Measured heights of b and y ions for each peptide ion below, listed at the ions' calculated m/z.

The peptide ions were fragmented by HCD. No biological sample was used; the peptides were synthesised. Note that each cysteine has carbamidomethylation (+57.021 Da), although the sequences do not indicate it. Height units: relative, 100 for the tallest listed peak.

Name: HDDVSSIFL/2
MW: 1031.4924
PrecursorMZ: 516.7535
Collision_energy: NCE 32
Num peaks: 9
132.102 55 y1
253.093 20 b2
279.170 100 y2
368.120 25 b3
467.188 38 b4
554.221 27 b5
641.253 79 b6
754.337 63 b7
901.405 15 b8

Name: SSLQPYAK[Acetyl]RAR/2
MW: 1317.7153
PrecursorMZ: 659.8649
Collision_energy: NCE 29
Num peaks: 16
175.071 14 b2
175.119 39 y1
246.156 10 y2
288.155 28 b3
402.257 4 y3
416.214 21 b4
452.262 79 y7++
513.267 21 b5
516.291 31 y8++
572.833 26 y9++
616.349 14 y10++
806.463 9 y6
903.516 100 y7
1031.574 10 y8
1073.574 12 b9
1144.611 21 b10

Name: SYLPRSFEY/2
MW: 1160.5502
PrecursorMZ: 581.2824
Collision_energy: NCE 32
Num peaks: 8
182.081 20 y1
251.103 46 b2
364.187 3 b3
701.325 2 y5
798.378 100 y6
851.441 5 b7
911.462 38 y7
980.484 16 b8

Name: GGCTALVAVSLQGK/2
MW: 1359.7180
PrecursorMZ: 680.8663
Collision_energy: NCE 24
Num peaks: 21
147.113 7 y1
204.134 16 y2
275.081 17 b3
332.193 13 y3
376.129 7 b4
445.277 11 y4
447.166 24 b5
532.309 44 y5
560.250 28 b6
623.845 3 y12++
631.377 34 y6
659.318 30 b7
702.414 100 y7
730.355 18 b8
801.483 90 y8
829.424 14 b9
914.567 72 y9
916.456 4 b10
985.604 28 y10
1086.652 21 y11
1157.598 2 b12

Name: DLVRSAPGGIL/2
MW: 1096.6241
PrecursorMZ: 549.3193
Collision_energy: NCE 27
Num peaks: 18
132.102 20 y1
229.118 4 b2
245.186 7 y2
328.187 1 b3
398.719 3 b8++
427.230 22 b9++
456.282 17 y5
483.772 9 b10++
484.288 4 b4
571.320 1 b5
614.351 3 y7
642.357 29 b6
739.410 1 b7
770.452 4 y8
796.431 6 b8
853.453 100 b9
869.520 4 y9
966.537 42 b10

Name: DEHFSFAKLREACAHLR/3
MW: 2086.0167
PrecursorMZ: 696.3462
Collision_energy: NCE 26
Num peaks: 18
175.119 12 y1
245.077 3 b2
382.136 43 b3
506.759 1 y8++
529.204 18 b4
563.301 4 y9++
616.236 4 b5
627.348 4 y10++
656.330 1 y5
662.867 12 y11++
680.836 3 b11++
727.367 3 y6
736.401 18 y12++
779.917 88 y13++
853.451 100 y14++
856.409 1 y7
921.981 13 y15++
956.960 4 b16++